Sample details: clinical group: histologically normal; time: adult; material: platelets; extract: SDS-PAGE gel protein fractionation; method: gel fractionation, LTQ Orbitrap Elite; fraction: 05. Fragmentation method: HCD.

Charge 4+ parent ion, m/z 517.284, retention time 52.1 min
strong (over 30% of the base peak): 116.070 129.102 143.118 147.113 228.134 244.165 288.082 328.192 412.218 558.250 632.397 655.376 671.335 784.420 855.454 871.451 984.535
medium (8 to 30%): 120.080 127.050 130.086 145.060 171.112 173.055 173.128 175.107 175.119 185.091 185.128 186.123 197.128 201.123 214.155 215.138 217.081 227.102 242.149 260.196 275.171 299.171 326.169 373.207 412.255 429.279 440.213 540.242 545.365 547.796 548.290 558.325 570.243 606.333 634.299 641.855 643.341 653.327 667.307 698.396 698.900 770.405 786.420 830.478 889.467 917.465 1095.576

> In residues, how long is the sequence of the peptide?
Peptide length = 20 residues.

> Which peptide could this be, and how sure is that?
KDAGEGLLAVQITDPEGKPK
Chance of being right: 0.99

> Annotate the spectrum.
y1 at 147.113, y2 at 244.165, y4 at 429.279, y5 at 558.325, y6 at 655.376, y6++ at 328.192, y7 at 770.405, y8 at 871.451, y9 at 984.535, y11++ at 606.333, y12++ at 641.855, y13++ at 698.396, b6 at 558.250, b7 at 671.335, b8 at 784.420, b9 at 855.454, y1-H2O at 129.102, y1-NH3 at 130.086, y4-NH3 at 412.255, y10-NH3 at 1095.576, y10-H2O++ at 547.796, y10-NH3++ at 548.290, b2-NH3 at 227.102, b6-H2O at 540.242, b7-H2O at 653.327, a7 at 643.341, int. GL-CO at 143.118, int. GL at 171.112, int. LA at 185.128, int. GK at 186.123, int. IT-H2O at 197.128, int. QI-CO at 214.155, int. IT at 215.138, int. TD at 217.081, int. VQ at 228.134, int. QI at 242.149, int. AVQ at 299.171, int. PEGK at 412.218, y13++ iso1 at 698.900

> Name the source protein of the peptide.
Filamin-A (FLNA, P21333), residues 1573 to 1592.

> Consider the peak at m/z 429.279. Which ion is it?
The ion y4 gives the peak at m/z 429.279; it corresponds to the last 4 residues (GKPK), charge 1+.